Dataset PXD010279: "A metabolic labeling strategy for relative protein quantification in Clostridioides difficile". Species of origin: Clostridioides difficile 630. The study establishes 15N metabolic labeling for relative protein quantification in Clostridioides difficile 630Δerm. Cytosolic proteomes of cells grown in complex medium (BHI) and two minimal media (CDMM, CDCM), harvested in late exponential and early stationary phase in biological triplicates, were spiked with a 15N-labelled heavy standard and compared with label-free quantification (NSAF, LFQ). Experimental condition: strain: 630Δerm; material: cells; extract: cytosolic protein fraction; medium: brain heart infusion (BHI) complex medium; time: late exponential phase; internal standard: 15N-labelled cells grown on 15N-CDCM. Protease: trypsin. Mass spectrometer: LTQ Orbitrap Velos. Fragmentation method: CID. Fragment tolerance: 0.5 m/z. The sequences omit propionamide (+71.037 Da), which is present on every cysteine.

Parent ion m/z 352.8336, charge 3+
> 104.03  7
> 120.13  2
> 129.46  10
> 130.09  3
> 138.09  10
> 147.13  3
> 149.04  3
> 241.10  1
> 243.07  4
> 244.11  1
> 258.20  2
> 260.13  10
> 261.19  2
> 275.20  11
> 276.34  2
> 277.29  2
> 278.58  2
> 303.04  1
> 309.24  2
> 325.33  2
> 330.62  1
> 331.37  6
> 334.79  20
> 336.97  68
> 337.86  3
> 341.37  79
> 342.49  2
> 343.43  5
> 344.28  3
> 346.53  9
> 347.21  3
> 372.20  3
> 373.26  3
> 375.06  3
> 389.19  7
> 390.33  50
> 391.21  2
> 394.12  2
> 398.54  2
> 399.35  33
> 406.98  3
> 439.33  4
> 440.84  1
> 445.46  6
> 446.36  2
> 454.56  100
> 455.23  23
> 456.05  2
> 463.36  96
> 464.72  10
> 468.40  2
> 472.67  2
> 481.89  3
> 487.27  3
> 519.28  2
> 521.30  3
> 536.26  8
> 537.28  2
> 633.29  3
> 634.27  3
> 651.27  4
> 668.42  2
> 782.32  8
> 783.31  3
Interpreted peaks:
- 120.13: imm(F)
- 130.09: y1-17
- 138.09: y2^2+
- 147.13: y1
- 243.07: b2-17
- 260.13: b2
- 275.20: y2
- 334.79: y5^2+
- 389.19: b3
- 390.33: y3
- 391.21: y3 isotope
- 399.35: y6^2+
- 463.36: y7^2+
- 521.30: y4
- 536.26: b4
- 537.28: b4 isotope
- 668.42: y5
- 782.32: b6
- 783.31: b6 isotope
Likeliest peptide: MQEFMDKK
Reliability: 0.99
Mods: none | Calculated monoisotopic mass: 1055.4780 Da | Precursor error: +0.9 ppm | From protein: Proline--tRNA ligase 2 (proS2, Q18CD7) | Protein positions: 55-62 | Stretches of unproven order: none